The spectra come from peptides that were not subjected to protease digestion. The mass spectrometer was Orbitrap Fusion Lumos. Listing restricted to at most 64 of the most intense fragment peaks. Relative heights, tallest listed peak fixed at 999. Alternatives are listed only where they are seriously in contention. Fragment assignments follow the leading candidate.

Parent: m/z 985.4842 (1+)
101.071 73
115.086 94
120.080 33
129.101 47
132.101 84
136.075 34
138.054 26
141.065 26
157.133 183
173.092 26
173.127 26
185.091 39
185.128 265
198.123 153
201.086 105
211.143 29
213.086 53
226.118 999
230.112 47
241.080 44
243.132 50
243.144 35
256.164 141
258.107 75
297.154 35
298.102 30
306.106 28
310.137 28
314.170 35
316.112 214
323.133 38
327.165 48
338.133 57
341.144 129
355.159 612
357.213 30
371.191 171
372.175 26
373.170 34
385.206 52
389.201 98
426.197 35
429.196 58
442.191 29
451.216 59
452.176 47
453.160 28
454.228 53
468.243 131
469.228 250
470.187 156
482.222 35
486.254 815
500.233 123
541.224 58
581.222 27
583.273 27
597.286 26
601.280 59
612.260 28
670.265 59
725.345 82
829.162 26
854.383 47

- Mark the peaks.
  132.10 y1+ +L; 389.20 y3+ +QE; 486.25 y4+ +P; 601.28 y5+ +D; 185.13 b2+ +AL; 256.16 b3+ +A; 385.21 b4+ +E; 500.23 b5+ +D; 597.29 b6+ +P; 725.35 b7+ +Q; 854.38 b8+ +E; 243.13 y2-H2O+; 371.19 y3-H2O+; 468.24 y4-H2O+; 469.23 y4-NH3+; 583.27 y5-H2O+; 482.22 b5-H2O+; 157.13 a2+; 357.21 a4+; 298.10 AED-H2O internal; 314.17 LAE internal; 316.11 AED internal; 341.14 DPQ internal; 355.16 PQE internal; 429.20 LAED internal; 470.19 EDPQ internal; 101.07 immonium Q

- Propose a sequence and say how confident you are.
  ALAEDPQEL
Reliability: very strong

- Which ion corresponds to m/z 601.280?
  It is y5+ at m/z 601.280: the last 5 residues (DPQEL), charge 1+.